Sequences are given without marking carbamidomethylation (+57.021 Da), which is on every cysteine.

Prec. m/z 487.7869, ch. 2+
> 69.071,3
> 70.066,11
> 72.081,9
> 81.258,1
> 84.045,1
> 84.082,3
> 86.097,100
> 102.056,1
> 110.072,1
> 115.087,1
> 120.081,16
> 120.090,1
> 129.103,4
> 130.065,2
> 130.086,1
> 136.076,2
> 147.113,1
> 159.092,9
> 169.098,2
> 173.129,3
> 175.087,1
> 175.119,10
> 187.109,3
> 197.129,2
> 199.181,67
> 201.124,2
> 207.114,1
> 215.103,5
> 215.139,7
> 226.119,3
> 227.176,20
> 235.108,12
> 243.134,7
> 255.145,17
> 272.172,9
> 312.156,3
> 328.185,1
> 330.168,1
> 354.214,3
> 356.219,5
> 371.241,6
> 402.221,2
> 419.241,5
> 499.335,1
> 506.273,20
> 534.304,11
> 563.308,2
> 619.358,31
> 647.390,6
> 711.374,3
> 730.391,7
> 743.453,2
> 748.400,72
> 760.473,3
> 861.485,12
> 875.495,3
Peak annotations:
  175.119 y1 +R
  272.172 y2 +P
  419.241 y3 +F
  506.273 y4 +S
  619.358 y5 +L
  748.400 y6 +E
  861.485 y7 +I
  227.176 b2 +II
  356.219 b3 +E
  255.145 y2-NH3
  730.391 y6-H2O
  199.181 a2
  173.129 int. LS-CO
  201.124 int. LS
  207.114 int. SF-CO
  215.139 int. IE-CO
  235.108 int. SF
  243.134 int. IE
  312.156 int. ELS-H2O
  330.168 int. ELS
  70.066 Imm-P
  84.045 Imm-E-H2O
  86.097 Imm-L/I
  102.056 Imm-E
  120.081 Imm-F
Candidates, best first:
#1 IIELSFPR (confident)
Calculated mass: 973.5597 Da | Bonds covered: 7 of 7 | Residues whose order the peaks leave open: none

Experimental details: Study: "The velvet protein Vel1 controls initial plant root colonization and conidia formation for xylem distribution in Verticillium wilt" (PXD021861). Biological source: Verticillium dahliae JR2. The sample: strain: JR2; material: mycelium; medium: potato dextrose medium; time: 72 h growth; extract: GFP-Trap affinity pull-down. Protease used: trypsin. The experiment used Q Exactive HF as its mass spectrometer. Note that fragments of known charge are reported as if singly charged.